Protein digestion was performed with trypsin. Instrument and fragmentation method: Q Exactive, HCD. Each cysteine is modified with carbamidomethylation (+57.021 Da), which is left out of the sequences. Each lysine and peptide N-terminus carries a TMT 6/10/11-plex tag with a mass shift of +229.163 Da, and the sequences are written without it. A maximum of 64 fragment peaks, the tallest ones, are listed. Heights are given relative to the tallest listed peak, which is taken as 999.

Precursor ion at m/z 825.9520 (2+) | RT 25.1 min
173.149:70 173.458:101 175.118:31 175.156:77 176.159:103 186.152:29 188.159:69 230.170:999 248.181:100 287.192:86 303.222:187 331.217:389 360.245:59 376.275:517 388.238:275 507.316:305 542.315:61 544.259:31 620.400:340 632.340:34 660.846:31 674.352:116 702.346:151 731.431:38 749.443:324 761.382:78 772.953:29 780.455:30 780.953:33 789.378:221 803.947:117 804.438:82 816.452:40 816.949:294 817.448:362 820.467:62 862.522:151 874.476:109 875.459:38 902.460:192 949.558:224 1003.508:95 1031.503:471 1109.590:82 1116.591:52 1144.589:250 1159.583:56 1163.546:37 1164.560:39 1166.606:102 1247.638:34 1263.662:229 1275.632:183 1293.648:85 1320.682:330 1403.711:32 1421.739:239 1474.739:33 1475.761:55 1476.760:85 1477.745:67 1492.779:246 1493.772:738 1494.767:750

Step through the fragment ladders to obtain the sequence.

With m/z 825.9520 and charge 2+, the precursor has a neutral mass of 1649.889 Da.

We read the y series from the C-terminus, starting from water plus a proton (19.018):
y1 376.275: +357.257 = K(+229.16)
y2 507.316: +131.041 = M
y3 620.400: +113.084 = L/I
y4 749.443: +129.043 = E
y5 862.522: +113.079 = L/I
y6 949.558: +87.036 = S
y7 1109.590: +160.032 = C(+57.02)
y8 1166.606: +57.016 = G
y9 1263.662: +97.056 = P
y10 1320.682: +57.020 = G
Taking the last y ion from MH+ leaves 330.21 = T with the terminal +229.16

b series, read from the N-terminus, beginning at a proton (1.007):
b1 331.217: +330.210 = T with the terminal +229.16
b2 388.238: +57.021 = G
b4 542.315: +154.077 = a gap, perhaps G + P
b5 702.346: +160.031 = C(+57.02)
b6 789.378: +87.032 = S
b7 902.460: +113.082 = L/I
b8 1031.503: +129.043 = E
b9 1144.589: +113.086 = L/I
b10 1275.632: +131.043 = M
Last b ion to MH+ minus water: 357.25 = K(+229.16)

Assigned peptide TGPGCSIELMK, theoretical mass 1649.889 Da. Note that the steps do not separate L from I.

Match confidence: 99%
Assignments: 376.275 y1 +K, 507.316 y2 +M, 620.400 y3 +L, 749.443 y4 +E, 862.522 y5 +I, 949.558 y6 +S, 1109.590 y7 +C, 1166.606 y8 +G, 1263.662 y9 +P, 632.340 y9++, 1320.682 y10 +G, 660.846 y10++, 331.217 b1 +T, 388.238 b2 +G, 542.315 b4 +PG, 702.346 b5 +C, 789.378 b6 +S, 902.460 b7 +I, 1031.503 b8 +E, 1144.589 b9 +L, 1275.632 b10 +M, 731.431 y4-H2O, 303.222 a1, 360.245 a2, 674.352 a5, 761.382 a6, 1003.508 a8, 1116.591 a9, 1247.638 a10, 816.949 p-H2O++, 817.448 p-NH3++, 230.170 cleaved tag